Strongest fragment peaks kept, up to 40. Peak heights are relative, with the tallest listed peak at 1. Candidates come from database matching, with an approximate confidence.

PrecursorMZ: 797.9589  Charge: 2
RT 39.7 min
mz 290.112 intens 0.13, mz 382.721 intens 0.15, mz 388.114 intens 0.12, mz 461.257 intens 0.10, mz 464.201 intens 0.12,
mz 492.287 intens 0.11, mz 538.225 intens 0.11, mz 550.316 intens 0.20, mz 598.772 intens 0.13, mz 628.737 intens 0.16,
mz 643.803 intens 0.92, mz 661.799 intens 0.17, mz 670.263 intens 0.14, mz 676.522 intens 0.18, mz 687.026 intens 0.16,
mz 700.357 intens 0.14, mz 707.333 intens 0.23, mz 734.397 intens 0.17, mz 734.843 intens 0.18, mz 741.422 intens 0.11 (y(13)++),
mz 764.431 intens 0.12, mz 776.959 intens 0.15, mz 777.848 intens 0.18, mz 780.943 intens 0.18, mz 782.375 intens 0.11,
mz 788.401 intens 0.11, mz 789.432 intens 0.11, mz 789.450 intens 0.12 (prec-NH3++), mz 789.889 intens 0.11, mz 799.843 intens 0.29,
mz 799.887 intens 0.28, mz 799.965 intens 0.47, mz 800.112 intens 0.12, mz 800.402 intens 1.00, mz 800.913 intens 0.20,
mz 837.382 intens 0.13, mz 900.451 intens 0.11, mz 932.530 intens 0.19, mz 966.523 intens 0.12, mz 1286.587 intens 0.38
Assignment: LKHQILSALSQVSK(carb)
Est. probability: 30%
Precursor neutral mass: 1593.903 Da

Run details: Sample details: organism: Macaca fascicularis; material: sperm. Digested with trypsin. The mass spectrometer was timsTOF Pro.